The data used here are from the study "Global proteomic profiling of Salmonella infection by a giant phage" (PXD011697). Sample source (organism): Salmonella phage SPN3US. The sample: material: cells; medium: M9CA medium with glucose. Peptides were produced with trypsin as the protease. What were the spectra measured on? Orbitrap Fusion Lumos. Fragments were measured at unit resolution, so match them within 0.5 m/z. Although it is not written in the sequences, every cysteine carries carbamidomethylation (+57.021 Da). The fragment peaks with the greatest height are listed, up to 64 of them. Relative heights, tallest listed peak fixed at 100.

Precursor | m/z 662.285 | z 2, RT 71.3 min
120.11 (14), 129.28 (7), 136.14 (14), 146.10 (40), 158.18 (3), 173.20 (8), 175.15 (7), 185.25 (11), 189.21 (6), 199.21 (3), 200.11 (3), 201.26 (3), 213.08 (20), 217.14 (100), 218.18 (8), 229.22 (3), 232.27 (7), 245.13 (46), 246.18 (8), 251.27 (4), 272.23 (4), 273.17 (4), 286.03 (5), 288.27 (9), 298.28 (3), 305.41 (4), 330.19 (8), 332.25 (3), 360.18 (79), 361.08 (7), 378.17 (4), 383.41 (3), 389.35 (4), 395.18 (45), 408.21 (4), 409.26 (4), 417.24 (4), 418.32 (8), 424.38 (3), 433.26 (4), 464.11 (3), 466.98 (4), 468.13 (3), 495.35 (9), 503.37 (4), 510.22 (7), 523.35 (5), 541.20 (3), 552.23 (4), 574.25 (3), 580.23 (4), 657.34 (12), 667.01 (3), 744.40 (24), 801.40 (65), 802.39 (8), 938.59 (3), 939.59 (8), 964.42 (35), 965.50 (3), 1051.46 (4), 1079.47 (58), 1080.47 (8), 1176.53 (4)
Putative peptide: [Delta:H(2)C(2)]-FADYGSFDYGR - 0.70 or other - 0.30
Fragment matches: y1 175.15 | y2 232.27 | y3 395.18 | y4 510.22 | y5 657.34 | y6 744.40 | y7 801.40 | y8 964.42 | y9 1079.47 | b2 245.13 | b3 360.18 | b4 523.35 | b5 580.23 | y1-NH3 158.18 | y3-NH3 378.17 | a1 146.10 | a2 217.14 | a3 332.25 | a4 495.35 | a5 552.23 | immonium F 120.11 | immonium Y 136.14 | b3+i 361.08 | y7+i 802.39 | y8+i 965.50 | y9+i 1080.47